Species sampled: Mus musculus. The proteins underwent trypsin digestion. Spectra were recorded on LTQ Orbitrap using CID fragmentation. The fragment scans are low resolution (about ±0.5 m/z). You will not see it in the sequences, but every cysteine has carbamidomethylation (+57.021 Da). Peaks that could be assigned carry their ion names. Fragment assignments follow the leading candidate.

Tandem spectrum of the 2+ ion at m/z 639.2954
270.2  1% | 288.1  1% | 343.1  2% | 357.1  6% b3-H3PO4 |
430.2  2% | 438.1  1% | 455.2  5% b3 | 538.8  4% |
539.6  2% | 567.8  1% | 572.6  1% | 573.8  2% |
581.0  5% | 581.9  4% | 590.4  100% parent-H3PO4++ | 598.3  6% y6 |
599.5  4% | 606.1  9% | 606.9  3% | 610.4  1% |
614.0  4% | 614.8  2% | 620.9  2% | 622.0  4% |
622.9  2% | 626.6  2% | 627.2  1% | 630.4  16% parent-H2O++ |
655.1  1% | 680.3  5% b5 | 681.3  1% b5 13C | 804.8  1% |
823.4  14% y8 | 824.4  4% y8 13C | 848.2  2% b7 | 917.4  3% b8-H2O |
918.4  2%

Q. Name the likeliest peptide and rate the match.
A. MRS(+79.97)PQPASPAR
Match confidence: 99%

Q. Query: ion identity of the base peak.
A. What appears at m/z 590.4 is parent-H3PO4++, namely the whole peptide after loss of phosphoric acid.

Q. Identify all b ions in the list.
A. b3, b5 and b7.

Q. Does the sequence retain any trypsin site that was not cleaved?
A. Yes: after R2 (1 in all).

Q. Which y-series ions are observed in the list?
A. y6 and y8.